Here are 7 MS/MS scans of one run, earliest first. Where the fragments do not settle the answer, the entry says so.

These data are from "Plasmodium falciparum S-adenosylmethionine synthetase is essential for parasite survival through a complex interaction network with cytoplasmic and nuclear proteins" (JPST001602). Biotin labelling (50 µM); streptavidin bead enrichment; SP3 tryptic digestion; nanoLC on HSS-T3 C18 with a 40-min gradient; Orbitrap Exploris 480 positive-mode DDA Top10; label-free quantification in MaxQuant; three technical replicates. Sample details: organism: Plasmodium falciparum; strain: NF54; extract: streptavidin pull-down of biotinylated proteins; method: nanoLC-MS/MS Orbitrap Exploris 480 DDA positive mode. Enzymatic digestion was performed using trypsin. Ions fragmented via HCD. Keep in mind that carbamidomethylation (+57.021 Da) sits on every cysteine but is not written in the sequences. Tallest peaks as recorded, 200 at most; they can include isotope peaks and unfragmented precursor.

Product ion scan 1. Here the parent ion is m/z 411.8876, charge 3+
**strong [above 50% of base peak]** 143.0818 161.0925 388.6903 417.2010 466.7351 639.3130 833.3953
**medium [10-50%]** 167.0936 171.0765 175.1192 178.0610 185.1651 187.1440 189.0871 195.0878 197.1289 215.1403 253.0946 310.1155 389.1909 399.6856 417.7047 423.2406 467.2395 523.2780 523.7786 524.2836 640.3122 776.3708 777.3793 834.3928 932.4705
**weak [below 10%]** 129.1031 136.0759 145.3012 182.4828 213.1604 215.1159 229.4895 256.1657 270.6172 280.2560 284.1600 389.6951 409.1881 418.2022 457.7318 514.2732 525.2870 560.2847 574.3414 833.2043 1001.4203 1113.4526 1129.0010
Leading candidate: TSLN[Deamidated]TKTPSQR
Confidence: 0.30
Close rivals: TSLNTKTPSQ[Deamidated]R, 0.05; something unlisted, 0.65
Localization is not certain.
Interpreted peaks (top candidate):
mz,ion
161.0925,a2
171.0765,b2-H2O
175.1192,y1
189.0871,b2
284.1600,b3-H2O
417.2010,b4
418.2022,b4 13C
457.7318,b9-NH3 2+
466.7351,y8 2+
467.2395,y8 2+ 13C
514.2732,y9-H2O 2+
523.2780,y9 2+
523.7786,y9 2+ 13C
932.4705,y8

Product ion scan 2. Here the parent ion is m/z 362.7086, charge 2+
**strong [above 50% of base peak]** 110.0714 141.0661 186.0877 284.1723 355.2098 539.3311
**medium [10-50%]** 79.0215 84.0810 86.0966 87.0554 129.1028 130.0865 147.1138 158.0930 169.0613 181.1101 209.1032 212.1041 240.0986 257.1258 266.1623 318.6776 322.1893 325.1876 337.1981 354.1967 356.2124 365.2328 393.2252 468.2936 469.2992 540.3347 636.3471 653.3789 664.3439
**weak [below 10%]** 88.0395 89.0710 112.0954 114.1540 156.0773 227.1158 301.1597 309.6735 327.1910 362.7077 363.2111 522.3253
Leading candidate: ANALAHK
Confidence: 0.99
Close rivals: none close
Interpreted peaks:
mz,ion
84.0810,K-NH3 immonium
86.0966,L/I immonium
87.0554,N immonium
110.0714,H immonium
129.1028,y1-H2O
130.0865,y1-NH3
147.1138,y1
158.0930,a2
169.0613,b2-NH3
181.1101,internal AH-CO
186.0877,b2
209.1032,internal AH
240.0986,b3-NH3
257.1258,b3
266.1623,y2-H2O
284.1723,y2
318.6776,y6-NH3 2+
322.1893,internal LAH
327.1910,y6 2+
337.1981,y3-H2O
354.1967,prec-NH3 2+
355.2098,y3
356.2124,y3 13C
362.7077,prec 2+
363.2111,prec 2+ 13C
393.2252,internal ALAH
468.2936,y4
469.2992,y4 13C
539.3311,y5
540.3347,y5 13C
636.3471,y6-NH3
653.3789,y6

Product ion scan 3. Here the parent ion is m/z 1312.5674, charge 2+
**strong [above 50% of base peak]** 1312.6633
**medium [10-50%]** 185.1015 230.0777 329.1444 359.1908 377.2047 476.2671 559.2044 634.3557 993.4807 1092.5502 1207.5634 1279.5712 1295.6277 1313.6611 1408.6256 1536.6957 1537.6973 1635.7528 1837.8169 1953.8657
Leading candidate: N[Deamidated]NVDDLDSDVEEADVTEESAVETK
Confidence: 0.60
Close rivals: NN[Deamidated]VDDLDSDVEEADVTEESAVETK, 0.25
Localization is not certain.
Interpreted peaks (top candidate):
mz,ion
230.0777,b2
329.1444,b3
359.1908,y3-H2O
377.2047,y3
476.2671,y4
559.2044,b5
993.4807,y9
1092.5502,y10
1207.5634,y11
1536.6957,y14
1537.6973,y14 13C
1635.7528,y15
1837.8169,y17

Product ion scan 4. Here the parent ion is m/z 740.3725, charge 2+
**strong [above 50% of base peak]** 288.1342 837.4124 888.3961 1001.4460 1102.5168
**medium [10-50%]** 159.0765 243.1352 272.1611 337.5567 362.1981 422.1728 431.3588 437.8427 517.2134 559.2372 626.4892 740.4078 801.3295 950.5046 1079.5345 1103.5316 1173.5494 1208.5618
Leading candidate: SALEELNN[Deamidated]VFTNK
Confidence: 0.55
Close rivals: SALEELN[Deamidated]NVFTNK, 0.35; SALEELNNVFTN[Deamidated]K, 0.05
Localization is not certain.
Interpreted peaks (top candidate):
mz,ion
159.0765,b2
272.1611,b3
362.1981,y3
837.4124,y7
950.5046,y8
1079.5345,y9
1208.5618,y10

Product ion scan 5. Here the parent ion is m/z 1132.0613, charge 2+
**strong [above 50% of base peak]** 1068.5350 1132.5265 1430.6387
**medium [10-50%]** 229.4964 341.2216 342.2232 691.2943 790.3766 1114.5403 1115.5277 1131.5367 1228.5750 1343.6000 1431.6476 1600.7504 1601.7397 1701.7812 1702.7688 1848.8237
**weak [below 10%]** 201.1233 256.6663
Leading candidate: VTLTFTGISDNPNIVEEEER
Confidence: 0.90
Close rivals: none close
Interpreted peaks:
mz,ion
201.1233,b2
691.2943,y5
1114.5403,y9
1228.5750,y10
1343.6000,y11
1430.6387,y12
1431.6476,y12 13C
1600.7504,y14
1701.7812,y15
1848.8237,y16

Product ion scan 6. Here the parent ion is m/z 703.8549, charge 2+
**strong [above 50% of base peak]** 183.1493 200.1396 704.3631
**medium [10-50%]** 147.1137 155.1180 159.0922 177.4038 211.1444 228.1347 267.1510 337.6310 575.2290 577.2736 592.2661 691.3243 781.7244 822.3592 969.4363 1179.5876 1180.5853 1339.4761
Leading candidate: NIPLFMVQN[Deamidated]DSK
Confidence: 0.95
Close rivals: none close
Interpreted peaks:
mz,ion
147.1137,y1
183.1493,internal IP-CO
200.1396,a2
211.1444,internal IP
228.1347,b2
575.2290,y5-NH3
592.2661,y5
691.3243,y6
822.3592,y7
969.4363,y8
1179.5876,y10
1180.5853,y10 13C

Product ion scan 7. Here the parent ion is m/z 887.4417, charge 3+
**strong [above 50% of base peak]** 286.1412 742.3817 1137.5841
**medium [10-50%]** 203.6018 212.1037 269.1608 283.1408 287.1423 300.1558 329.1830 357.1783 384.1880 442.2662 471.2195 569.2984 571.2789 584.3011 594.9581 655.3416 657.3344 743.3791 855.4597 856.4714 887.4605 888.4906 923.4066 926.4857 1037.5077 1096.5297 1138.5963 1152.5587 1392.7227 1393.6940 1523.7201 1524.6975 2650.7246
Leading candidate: VADALTNAVAHVDDMPNALSALSDLH
Confidence: 0.90
Close rivals: none close
Interpreted peaks:
mz,ion
212.1037,internal PN
269.1608,y2
283.1408,internal PNA
286.1412,b3
287.1423,b3 13C
300.1558,internal DAL
329.1830,a4
357.1783,b4
384.1880,y3
471.2195,y4
569.2984,y11 2+
584.3011,y5
655.3416,y6
742.3817,y7
743.3791,y7 13C
855.4597,b9
926.4857,b10
1137.5841,y11
1138.5963,y11 13C
1152.5587,y22 2+
1523.7201,b15